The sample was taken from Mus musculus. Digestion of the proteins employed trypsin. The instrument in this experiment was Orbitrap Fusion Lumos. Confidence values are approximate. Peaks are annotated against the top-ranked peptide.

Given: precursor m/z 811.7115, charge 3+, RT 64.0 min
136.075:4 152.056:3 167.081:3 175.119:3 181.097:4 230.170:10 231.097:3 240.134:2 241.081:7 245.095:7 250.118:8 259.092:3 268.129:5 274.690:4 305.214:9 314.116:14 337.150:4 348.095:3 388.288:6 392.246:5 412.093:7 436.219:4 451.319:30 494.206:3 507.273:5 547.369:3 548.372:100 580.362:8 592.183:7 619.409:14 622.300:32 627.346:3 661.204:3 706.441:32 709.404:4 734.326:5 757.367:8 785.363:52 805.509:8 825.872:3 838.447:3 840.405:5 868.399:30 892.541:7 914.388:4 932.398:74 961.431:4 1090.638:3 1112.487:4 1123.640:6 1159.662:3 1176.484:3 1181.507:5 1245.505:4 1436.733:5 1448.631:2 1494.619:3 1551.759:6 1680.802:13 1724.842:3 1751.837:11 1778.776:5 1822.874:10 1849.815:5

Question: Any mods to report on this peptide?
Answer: Yep: a TMTpro tag on the N-terminus, oxidation on M5, oxidation on M7, phosphorylation on S8 and a TMTpro tag on K16.

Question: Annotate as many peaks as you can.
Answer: 136.075: imm Y; 245.095: M[+15.9949]P internal; 274.690: y2^2+; 305.214: cleaved tag; 392.246: b1; 412.093: PM[+15.9949]S[+79.9663] internal; 451.319: y1; 507.273: b2; 548.372: y2; 619.409: y3; 622.300: b3; 706.441: y4; 757.367: a4; 785.363: b4; 805.509: y5; 868.399: b5-CH4SO; 892.541: y6; 914.388: b5-H2O; 932.398: b5; 1090.638: y8; 1112.487: b7-CH4SO; 1159.662: y9-H3PO4; 1176.484: b7; 1245.505: b8-H3PO4

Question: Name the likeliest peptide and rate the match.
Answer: [+304.2071]-SDDYM[+15.9949]PM[+15.9949]S[+79.9663]PTSVSAPK[+304.2071], 98%